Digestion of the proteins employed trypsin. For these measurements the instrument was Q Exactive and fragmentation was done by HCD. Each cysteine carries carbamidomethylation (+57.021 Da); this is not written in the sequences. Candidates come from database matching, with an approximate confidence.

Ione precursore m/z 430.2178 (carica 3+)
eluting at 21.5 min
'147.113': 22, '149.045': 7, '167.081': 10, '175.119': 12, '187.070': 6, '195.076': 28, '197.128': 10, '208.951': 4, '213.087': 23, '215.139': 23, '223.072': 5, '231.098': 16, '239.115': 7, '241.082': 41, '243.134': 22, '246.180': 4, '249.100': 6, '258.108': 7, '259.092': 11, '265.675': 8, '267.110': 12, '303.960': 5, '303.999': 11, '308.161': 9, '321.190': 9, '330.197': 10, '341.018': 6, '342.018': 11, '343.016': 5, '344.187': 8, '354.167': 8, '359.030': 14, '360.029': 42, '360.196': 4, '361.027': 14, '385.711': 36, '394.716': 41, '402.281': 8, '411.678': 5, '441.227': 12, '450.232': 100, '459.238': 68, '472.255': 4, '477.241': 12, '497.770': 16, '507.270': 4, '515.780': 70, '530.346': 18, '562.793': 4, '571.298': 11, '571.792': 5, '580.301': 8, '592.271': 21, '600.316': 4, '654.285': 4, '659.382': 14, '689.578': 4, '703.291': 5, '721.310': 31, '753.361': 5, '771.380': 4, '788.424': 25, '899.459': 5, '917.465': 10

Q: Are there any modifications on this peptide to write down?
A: No, none.

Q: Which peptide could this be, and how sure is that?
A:
#1 EELEEEQRVK | 0.99

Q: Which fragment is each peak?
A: {"147.113": "y1", "215.139": "internal EL-CO", "231.098": "a2", "241.082": "b2-H2O", "243.134": "internal EL", "246.180": "y2", "258.108": "internal EQ", "259.092": "b2", "265.675": "y4++", "321.190": "y5-H2O++", "330.197": "y5++", "344.187": "y8+++", "354.167": "b3-H2O", "385.711": "y6-H2O++", "394.716": "y6++", "402.281": "y3", "450.232": "y7-H2O++", "459.238": "y7++", "507.270": "y8-NH3++", "515.780": "y8++", "530.346": "y4", "571.298": "y9-H2O++", "571.792": "y9-NH3++", "580.301": "y9++", "659.382": "y5", "788.424": "y6", "899.459": "y7-H2O", "917.465": "y7"}